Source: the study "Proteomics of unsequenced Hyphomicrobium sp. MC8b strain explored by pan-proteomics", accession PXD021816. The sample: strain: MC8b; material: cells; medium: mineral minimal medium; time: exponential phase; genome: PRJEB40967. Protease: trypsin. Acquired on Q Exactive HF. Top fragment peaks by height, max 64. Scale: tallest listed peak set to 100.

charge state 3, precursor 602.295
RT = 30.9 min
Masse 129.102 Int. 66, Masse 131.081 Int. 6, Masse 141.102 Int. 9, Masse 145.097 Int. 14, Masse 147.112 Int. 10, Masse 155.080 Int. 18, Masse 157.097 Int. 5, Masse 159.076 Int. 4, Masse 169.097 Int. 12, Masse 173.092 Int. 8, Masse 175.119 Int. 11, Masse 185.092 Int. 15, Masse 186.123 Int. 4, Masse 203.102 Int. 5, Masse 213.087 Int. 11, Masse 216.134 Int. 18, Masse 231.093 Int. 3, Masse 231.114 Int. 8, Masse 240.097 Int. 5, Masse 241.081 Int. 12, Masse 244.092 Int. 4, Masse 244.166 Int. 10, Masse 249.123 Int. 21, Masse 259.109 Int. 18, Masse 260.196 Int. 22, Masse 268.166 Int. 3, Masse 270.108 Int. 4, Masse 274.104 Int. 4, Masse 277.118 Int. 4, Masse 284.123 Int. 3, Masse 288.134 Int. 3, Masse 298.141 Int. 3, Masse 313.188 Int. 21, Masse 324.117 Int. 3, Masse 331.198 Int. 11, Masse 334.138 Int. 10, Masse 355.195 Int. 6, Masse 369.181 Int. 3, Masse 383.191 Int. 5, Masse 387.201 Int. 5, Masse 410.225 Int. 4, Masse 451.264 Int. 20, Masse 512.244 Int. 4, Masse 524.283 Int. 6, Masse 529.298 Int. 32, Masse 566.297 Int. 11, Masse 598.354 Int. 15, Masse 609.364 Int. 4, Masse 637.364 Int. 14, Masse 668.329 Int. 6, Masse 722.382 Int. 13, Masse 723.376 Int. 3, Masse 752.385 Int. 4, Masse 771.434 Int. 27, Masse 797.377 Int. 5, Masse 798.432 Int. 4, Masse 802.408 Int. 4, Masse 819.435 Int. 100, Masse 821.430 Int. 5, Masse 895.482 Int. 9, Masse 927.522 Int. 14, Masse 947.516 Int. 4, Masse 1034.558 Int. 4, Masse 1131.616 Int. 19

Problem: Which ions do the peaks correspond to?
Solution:
175.119,y1
451.264,y3
566.297,y4
722.382,y6
819.435,y7
410.225,y7^2
947.516,y8
1034.558,y9
1131.616,y10
752.385,y13^2
173.092,b2
802.408,y7-17
155.080,b2-18
284.123,b3-18
145.097,a2
313.188,int PSK

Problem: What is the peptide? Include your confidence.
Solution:
1. ATEEQDPSKPGVDIYR: very high

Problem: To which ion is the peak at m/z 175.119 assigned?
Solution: The ion y1 accounts for m/z 175.119: the last residue (R), charge 1+.

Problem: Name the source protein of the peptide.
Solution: DNA-directed RNA polymerase subunit beta (rpoB, A0A1I7NCW8, Hyphomicrobium facile), residues 745 to 760; number of other genes with the same peptide: 1.

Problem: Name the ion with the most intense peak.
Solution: The peak at m/z 819.435 is the ion y7, which here means the last 7 residues (PGVDIYR), charge 1+.